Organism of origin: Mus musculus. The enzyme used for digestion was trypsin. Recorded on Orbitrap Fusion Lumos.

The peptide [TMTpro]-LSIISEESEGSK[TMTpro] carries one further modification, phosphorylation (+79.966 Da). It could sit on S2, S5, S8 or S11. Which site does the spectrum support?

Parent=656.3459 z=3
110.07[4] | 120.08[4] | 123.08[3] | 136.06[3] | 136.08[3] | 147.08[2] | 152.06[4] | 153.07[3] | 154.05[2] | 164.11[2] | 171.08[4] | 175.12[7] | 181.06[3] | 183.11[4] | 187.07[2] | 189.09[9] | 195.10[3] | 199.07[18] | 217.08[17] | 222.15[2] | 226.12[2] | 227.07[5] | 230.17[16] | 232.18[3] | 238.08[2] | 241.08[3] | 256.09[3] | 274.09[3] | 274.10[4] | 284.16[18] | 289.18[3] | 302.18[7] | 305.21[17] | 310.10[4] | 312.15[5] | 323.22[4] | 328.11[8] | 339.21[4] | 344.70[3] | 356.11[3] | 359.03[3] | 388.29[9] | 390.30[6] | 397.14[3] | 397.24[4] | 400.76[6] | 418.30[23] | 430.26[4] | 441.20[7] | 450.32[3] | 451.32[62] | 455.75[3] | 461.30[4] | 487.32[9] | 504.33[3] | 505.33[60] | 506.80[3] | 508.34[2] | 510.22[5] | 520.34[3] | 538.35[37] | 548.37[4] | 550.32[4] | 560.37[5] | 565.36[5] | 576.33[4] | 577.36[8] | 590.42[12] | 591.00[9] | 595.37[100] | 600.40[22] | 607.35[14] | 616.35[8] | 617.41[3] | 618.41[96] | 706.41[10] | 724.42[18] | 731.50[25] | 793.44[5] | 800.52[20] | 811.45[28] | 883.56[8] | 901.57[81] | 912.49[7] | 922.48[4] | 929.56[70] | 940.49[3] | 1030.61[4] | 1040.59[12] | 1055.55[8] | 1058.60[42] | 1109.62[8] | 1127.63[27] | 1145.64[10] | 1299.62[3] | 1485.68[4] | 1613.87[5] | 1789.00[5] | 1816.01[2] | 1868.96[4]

The observation of b2 at 505.33, b3 at 618.41 and b4 at 731.50 is consistent with S5 and inconsistent with S2. Fits S5, not S8: y5 at 811.45 and y6 at 940.49. A fit to y2 at 538.35, y3 at 595.37 and y5 at 811.45 is obtained with S5 and not with S11. Answer: S5 ([TMTpro]-LSIIS[Phospho]EESEGSK[TMTpro]).

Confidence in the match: very high, 99%
Matched peaks: 187.07 (int EG) | 189.09 (int ES-CO) | 199.07 (int ES-H2O) | 217.08 (int ES) | 256.09 (int SEG-H2O) | 274.10 (int SEG) | 289.18 (y3-H2O^2) | 305.21 (intact tag) | 390.30 (a1) | 418.30 (b1) | 451.32 (y1) | 487.32 (b2-H2O) | 505.33 (b2) | 520.34 (y2-H2O) | 538.35 (y2) | 577.36 (y3-H2O) | 590.42 (a3) | 595.37 (y3) | 600.40 (b3-H2O) | 618.41 (b3) | 706.41 (y4-H2O) | 724.42 (y4) | 731.50 (b4) | 793.44 (y5-H2O) | 800.52 (b5-H3PO4) | 811.45 (y5) | 922.48 (y6-H2O) | 929.56 (b6-H3PO4) | 940.49 (y6) | 1058.60 (b7-H3PO4) | 1145.64 (b8-H3PO4)